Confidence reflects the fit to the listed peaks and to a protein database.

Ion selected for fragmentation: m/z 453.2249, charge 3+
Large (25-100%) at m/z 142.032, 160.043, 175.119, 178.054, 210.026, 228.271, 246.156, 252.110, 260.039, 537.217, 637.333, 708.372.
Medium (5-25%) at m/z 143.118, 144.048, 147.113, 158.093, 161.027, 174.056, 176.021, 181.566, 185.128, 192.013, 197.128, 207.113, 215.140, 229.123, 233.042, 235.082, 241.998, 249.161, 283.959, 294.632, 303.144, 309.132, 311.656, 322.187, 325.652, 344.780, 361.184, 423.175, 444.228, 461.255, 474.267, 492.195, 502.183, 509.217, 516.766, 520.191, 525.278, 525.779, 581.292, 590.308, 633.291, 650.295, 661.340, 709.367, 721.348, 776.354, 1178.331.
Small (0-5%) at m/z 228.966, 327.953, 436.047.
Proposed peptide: NHGNNIAYLDAR - 99%
Formula: C57H88N20O19
Monoisotopic mass: 1356.6535 Da
Cleavages seen: 10 of 11
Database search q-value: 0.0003
Protein match: Luciferin 4-monooxygenase (DBV15_01009, A0A4S2JAD0)
Measured neutral mass: 1356.653 Da
Stretches of unproven order: N1-H2
Annotation:
175.119: y1
246.156: y2
361.184: y3
474.267: y4
637.333: y5
708.372: y6
525.278: y9++
252.110: b2
309.132: b3
423.175: b4
537.217: b5
650.295: b6
325.652: b6++
721.348: b7
158.093: y1-NH3
229.123: y4-NH3++
516.766: y9-NH3++
235.082: b2-NH3
520.191: b5-NH3
185.128: internal-IA

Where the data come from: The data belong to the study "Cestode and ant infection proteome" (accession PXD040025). Sampled organism(s): Temnothorax nylanderi. The protease used was trypsin. MS2 spectra: HCD, acquired on Q Exactive HF.